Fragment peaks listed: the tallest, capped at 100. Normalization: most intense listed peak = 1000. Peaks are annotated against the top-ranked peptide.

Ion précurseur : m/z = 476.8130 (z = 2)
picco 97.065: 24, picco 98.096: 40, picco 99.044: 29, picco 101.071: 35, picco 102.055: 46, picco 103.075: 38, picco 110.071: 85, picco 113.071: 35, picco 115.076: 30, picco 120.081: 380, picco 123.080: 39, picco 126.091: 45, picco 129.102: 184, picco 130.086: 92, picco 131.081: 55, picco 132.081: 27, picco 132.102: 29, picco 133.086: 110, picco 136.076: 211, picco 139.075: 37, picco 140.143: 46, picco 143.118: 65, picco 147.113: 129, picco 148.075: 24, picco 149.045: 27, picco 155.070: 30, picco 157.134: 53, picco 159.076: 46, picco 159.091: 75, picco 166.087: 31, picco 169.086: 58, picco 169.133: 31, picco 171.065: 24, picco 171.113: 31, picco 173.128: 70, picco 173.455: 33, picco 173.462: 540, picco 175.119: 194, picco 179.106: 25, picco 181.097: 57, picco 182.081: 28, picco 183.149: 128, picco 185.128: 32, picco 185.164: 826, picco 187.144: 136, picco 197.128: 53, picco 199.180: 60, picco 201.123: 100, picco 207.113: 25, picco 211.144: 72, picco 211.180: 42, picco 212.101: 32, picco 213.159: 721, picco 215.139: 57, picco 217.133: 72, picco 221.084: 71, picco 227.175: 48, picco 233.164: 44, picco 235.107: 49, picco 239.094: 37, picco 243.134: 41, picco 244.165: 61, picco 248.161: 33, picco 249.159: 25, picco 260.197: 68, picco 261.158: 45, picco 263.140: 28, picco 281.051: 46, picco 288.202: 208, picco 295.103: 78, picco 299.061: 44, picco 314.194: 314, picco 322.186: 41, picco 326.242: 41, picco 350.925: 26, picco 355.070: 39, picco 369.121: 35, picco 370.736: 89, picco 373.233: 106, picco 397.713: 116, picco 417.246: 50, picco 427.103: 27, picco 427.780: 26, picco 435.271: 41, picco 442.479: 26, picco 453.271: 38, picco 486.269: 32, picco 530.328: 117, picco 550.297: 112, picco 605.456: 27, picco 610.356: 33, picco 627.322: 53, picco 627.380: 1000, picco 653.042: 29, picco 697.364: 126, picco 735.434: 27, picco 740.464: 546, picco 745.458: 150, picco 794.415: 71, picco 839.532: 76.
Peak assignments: 102.055 is imm E | 175.119 is y1+ | 183.149 is internal-LP-CO | 185.164 is a2+ | 211.144 is internal-LP | 213.159 is b2+ | 215.139 is internal-IE-CO | 243.134 is internal-IE | 288.202 is y2+ | 314.194 is y5++ | 326.242 is b3+ | 370.736 is y6++ | 417.246 is y3+ | 453.271 is internal-LPIE | 530.328 is y4+ | 610.356 is y5-NH3+ | 627.380 is y5+ | 740.464 is y6+ | 839.532 is y7+
Candidate sequences:
1. IVLPIELR (confidence 50%)
2. IVIPIELR (confidence 50%)
Mass alone cannot separate the I and L versions.
Precursor neutral mass: 951.611 Da

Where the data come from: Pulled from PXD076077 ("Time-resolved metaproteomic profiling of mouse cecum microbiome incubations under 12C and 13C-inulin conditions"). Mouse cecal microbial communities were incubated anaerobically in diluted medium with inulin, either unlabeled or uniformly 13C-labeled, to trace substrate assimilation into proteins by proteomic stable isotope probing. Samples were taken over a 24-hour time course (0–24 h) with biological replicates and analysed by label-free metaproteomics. The proteins were cleaved with trypsin. Fragment spectra were generated by HCD and measured on Orbitrap Fusion.